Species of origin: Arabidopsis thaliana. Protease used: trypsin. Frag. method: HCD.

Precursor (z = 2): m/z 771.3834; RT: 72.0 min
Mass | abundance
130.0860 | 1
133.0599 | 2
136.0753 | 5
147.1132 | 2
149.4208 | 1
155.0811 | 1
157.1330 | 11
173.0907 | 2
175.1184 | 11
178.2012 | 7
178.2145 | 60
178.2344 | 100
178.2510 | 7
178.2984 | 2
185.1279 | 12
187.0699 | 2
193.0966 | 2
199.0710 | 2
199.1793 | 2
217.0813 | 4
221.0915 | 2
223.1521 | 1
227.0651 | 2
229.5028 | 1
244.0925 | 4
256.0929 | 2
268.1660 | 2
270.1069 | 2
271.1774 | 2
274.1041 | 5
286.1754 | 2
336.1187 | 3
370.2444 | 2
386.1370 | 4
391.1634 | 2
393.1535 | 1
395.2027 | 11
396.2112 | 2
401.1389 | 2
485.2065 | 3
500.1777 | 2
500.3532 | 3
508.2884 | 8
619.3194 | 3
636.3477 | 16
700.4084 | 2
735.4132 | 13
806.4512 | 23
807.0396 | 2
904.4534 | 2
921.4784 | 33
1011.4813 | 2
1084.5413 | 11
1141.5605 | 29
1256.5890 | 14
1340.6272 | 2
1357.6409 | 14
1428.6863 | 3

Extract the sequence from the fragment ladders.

Precursor record: m/z 771.3834 | charge 2+ | neutral mass 1540.752 Da.

y ladder (C-terminus first), start = water + proton (19.018):
y1 175.1184: +156.1006 = R
y3 395.2027: +220.0843 = a gap (could be G + Y, in either order)
y4 508.2884: +113.0857 = L/I
y5 636.3477: +128.0593 = Q
y6 735.4132: +99.0655 = V
y7 806.4512: +71.0380 = A
y8 921.4784: +115.0272 = D
y9 1084.5413: +163.0629 = Y
y10 1141.5605: +57.0192 = G
y11 1256.5890: +115.0285 = D
y12 1357.6409: +101.0519 = T
y13 1428.6863: +71.0454 = A
Gap from the last y ion to MH+: 113.07 = L/I

Take a proton (1.007) as the start and read the b series from the N-terminus:
b2 185.1279: +184.1206 = a gap (could be A + L/I, in either order)
b3 286.1754: +101.0475 = T

The steps fix LATDGYDAVQL[220.0843]R, where a mass stands for residues that they leave open. I and L are not distinguished.

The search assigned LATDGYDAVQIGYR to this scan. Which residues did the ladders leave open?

220.0843: GY, 220.085 by calculation
Calculated mass 1540.752 Da; observed 1540.752 Da.

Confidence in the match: almost certain
Annotated peaks: y8+ at 921.4784, y10+ at 1141.5605, y7+ at 806.4512, y5+ at 636.3477, y11+ at 1256.5890, y12+ at 1357.6409, y6+ at 735.4132, b2+ at 185.1279, y3+ at 395.2027, y9+ at 1084.5413, a2+ at 157.1330, y1+ at 175.1184, y4+ at 508.2884, Y immonium at 136.0753, int(TDG) at 274.1041, int(TD) at 217.0813, y13+ at 1428.6863, y5-NH3+ at 619.3194, int(DGY) at 336.1187, int(GY-CO) at 193.0966, int(AT) at 173.0907, int(TD-H2O) at 199.0710, int(TDG-H2O) at 256.0929, b3-H2O+ at 268.1660, b3+ at 286.1754, y8-NH3+ at 904.4534, int(GY) at 221.0915, int(DA) at 187.0699, int(AT-H2O) at 155.0811